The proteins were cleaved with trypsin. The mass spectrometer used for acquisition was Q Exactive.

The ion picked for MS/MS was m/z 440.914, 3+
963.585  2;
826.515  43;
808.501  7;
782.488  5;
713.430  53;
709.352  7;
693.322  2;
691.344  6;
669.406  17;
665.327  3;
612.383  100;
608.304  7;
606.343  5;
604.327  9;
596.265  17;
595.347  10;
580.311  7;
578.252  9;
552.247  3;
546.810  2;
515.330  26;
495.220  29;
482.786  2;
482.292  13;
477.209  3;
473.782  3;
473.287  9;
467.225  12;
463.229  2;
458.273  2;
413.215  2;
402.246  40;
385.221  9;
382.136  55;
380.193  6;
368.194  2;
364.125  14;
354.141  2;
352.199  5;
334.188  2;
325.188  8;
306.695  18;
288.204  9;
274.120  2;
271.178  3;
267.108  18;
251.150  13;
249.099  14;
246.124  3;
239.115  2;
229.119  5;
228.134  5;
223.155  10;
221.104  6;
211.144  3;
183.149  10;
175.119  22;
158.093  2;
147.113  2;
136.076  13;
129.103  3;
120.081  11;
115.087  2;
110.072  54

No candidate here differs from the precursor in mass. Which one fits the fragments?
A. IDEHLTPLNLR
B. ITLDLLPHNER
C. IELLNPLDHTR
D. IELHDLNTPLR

Candidate A.

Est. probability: 99%
Peak assignments: 175.12 -> y1, 288.20 -> y2, 402.25 -> y3, 515.33 -> y4, 612.38 -> y5, 306.70 -> y5++, 713.43 -> y6, 826.52 -> y7, 482.29 -> y8++, 546.81 -> y9++, 604.33 -> y10++, 229.12 -> b2, 495.22 -> b4, 608.30 -> b5, 709.35 -> b6, 158.09 -> y1-NH3, 271.18 -> y2-NH3, 385.22 -> y3-NH3, 808.50 -> y7-H2O, 473.29 -> y8-H2O++, 473.78 -> y8-NH3++, 477.21 -> b4-H2O, 691.34 -> b6-H2O, 467.23 -> a4, 580.31 -> a5, 183.15 -> internal PL-CO, 211.14 -> internal PL, 223.16 -> internal HL-CO, 228.13 -> internal LN, 239.12 -> internal EH-CO, 249.10 -> internal EH-H2O, 251.15 -> internal HL, 267.11 -> internal EH, 325.19 -> internal PLN, 334.19 -> internal HLT-H2O, 352.20 -> internal HLT, 364.13 -> internal DEH-H2O, 380.19 -> internal EHL, 382.14 -> internal DEH, 110.07 -> Imm-H